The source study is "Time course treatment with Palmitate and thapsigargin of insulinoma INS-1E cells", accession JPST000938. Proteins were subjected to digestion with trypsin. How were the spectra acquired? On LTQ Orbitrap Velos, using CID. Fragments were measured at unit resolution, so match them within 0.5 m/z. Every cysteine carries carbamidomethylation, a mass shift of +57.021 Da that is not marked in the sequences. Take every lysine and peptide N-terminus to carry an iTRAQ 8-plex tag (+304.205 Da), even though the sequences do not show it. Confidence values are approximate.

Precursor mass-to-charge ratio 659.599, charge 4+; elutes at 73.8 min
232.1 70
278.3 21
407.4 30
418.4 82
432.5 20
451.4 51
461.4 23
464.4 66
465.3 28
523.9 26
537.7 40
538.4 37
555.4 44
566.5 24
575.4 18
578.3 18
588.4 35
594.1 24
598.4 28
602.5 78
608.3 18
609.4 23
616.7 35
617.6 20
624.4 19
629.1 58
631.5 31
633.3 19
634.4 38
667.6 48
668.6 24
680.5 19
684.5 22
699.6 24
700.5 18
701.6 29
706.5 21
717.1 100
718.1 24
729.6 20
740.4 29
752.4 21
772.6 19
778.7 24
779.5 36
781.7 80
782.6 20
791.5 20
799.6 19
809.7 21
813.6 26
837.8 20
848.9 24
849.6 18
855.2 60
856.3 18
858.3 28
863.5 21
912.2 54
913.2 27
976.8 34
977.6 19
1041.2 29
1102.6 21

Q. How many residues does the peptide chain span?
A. Peptide length = 20 residues.

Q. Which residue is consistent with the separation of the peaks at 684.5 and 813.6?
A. The residue mass of glutamate (E) is 129.0, which matches the gap of 129.1.

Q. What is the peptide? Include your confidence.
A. {"LHEENFEVTTLRIDVSTDGR": 0.90}

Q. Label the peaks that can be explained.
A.
m/z 717.1: y13++
m/z 418.4: b1
m/z 781.7: y14++
m/z 602.5: b7++
m/z 232.1: y2
m/z 464.4: b5++
m/z 855.2: y15++
m/z 912.2: y16++
m/z 667.6: y12++
m/z 555.4: b2
m/z 634.4: y6
m/z 616.7: y11++
m/z 976.8: y17++
m/z 407.4: b4++
m/z 1041.2: y18++
m/z 740.4: y19+++
m/z 813.6: b4
m/z 566.5: y10++
m/z 684.5: b3
m/z 278.3: b2++
m/z 809.7: b11++

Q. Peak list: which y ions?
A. y2, y6, y10, y11, y12, y13, y14, y15, y16, y17, y18 and y19.

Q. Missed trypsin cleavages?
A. 1 altogether: after R12.

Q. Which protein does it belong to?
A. CCA tRNA nucleotidyltransferase 1, mitochondrial (Trnt1, Q4VBH2, Rattus norvegicus), residues 115 to 134 (shared; other genes: 2).

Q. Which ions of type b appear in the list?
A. b1, b2, b3, b4, b5, b7 and b11.